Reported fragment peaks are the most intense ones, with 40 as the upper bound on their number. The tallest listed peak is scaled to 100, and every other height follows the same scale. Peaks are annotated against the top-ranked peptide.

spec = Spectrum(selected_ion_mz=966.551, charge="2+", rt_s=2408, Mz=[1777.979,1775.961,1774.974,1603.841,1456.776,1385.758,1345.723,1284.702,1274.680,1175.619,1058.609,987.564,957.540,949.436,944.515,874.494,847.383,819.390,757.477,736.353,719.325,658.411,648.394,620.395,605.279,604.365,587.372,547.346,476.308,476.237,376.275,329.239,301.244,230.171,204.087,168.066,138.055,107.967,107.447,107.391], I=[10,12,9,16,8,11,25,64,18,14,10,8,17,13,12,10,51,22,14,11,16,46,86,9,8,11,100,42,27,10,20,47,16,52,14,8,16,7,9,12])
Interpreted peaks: 587.372 -> y3, 648.394 -> b4, 1284.702 -> y10, 230.171 -> intact tag, 329.239 -> b1, 658.411 -> y4, 547.346 -> b3, 476.308 -> b2, 1345.723 -> b11, 376.275 -> y1, 1274.680 -> b10, 957.540 -> precursor-H2O^2+, 301.244 -> a1, 1603.841 -> y13, 757.477 -> y5, 1175.619 -> b9, 1385.758 -> y11, 874.494 -> b6, 1058.609 -> y8, 620.395 -> a4, 1456.776 -> y12, 987.564 -> y7
Match: (tmt)-VFATPEATEVAPNK(tmt)
How sure: 0.99
Lower-ranked matches: nothing close
Formula: C82[13C]8H144N18[15N]2O26
Calculated monoisotopic mass: 1931.0770 Da
Share of listed intensity explained: 72%
Organism: Rattus norvegicus
Neutral mass: 1931.087 Da
Order not fixed by the main ion series: P5-E6, T8-E9, P12-N13

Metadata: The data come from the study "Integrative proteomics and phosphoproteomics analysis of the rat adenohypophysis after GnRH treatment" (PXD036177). The sample was taken from Rattus norvegicus. Digestion: trypsin. For these measurements the instrument was Q Exactive HF and fragmentation was done by HCD.